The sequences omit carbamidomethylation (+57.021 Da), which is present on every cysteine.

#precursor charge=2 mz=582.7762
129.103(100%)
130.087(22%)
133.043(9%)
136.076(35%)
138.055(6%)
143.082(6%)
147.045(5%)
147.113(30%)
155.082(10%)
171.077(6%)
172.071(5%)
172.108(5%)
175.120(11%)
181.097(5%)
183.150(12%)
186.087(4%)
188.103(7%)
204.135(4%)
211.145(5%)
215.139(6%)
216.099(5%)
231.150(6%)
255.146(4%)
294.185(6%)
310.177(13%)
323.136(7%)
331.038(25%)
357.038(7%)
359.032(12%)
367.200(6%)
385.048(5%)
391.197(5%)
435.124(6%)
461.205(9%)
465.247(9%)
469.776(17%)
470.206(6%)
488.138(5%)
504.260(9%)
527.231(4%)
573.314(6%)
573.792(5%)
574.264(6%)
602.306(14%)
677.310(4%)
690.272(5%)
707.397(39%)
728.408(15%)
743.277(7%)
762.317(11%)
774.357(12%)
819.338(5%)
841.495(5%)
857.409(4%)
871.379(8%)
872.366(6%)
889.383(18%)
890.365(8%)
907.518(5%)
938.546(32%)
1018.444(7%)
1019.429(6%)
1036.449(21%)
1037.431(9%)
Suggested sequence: KFDGDHGNFK
Est. probability: 99%
Precursor error: +1.6 ppm
Explained intensity: 38%
Backbone bonds with an ion: 7 of 9
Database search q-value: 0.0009
Observed mass: 1163.538 Da
Explained peaks:
129.103(100%) <y1-H2O>
130.087(22%) <y1-NH3>
133.043(9%) <unknown>
136.076(35%) <unknown>
138.055(6%) <unknown>
143.082(6%) <unknown>
147.045(5%) <unknown>
147.113(30%) <y1>
155.082(10%) <unknown>
171.077(6%) <unknown>
172.071(5%) <unknown>
172.108(5%) <unknown>
175.120(11%) <unknown>
181.097(5%) <unknown>
183.150(12%) <unknown>
186.087(4%) <unknown>
188.103(7%) <unknown>
204.135(4%) <unknown>
211.145(5%) <unknown>
215.139(6%) <unknown>
216.099(5%) <unknown>
231.150(6%) <unknown>
255.146(4%) <unknown>
294.185(6%) <y2>
310.177(13%) <unknown>
323.136(7%) <unknown>
331.038(25%) <unknown>
357.038(7%) <unknown>
359.032(12%) <unknown>
367.200(6%) <unknown>
385.048(5%) <unknown>
391.197(5%) <b3>
435.124(6%) <unknown>
461.205(9%) <unknown>
465.247(9%) <y4>
469.776(17%) <unknown>
470.206(6%) <unknown>
488.138(5%) <unknown>
504.260(9%) <unknown>
527.231(4%) <unknown>
573.314(6%) <unknown>
573.792(5%) <unknown>
574.264(6%) <p-NH3(2+)>
602.306(14%) <y5>
677.310(4%) <unknown>
690.272(5%) <unknown>
707.397(39%) <unknown>
728.408(15%) <unknown>
743.277(7%) <unknown>
762.317(11%) <unknown>
774.357(12%) <y7>
819.338(5%) <unknown>
841.495(5%) <unknown>
857.409(4%) <unknown>
871.379(8%) <b8>
872.366(6%) <y8-NH3>
889.383(18%) <y8>
890.365(8%) <unknown>
907.518(5%) <unknown>
938.546(32%) <unknown>
1018.444(7%) <b9>
1019.429(6%) <y9-NH3>
1036.449(21%) <y9>
1037.431(9%) <unknown>

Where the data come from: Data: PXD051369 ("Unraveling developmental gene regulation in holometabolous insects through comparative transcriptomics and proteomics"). In terms of species, the sample is from Bombyx mori. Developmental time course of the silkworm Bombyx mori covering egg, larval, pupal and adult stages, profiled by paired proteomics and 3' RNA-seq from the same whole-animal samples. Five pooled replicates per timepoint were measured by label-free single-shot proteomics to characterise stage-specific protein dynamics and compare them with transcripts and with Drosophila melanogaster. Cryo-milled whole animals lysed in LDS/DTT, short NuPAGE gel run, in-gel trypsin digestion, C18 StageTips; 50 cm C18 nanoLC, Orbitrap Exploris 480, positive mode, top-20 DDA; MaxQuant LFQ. Recorded for this sample: material: whole animal; time: pupa, day 3 post-pupation; stage: pupa. For digestion, trypsin was used. For these measurements the instrument was Orbitrap Exploris 480 and fragmentation was done by HCD.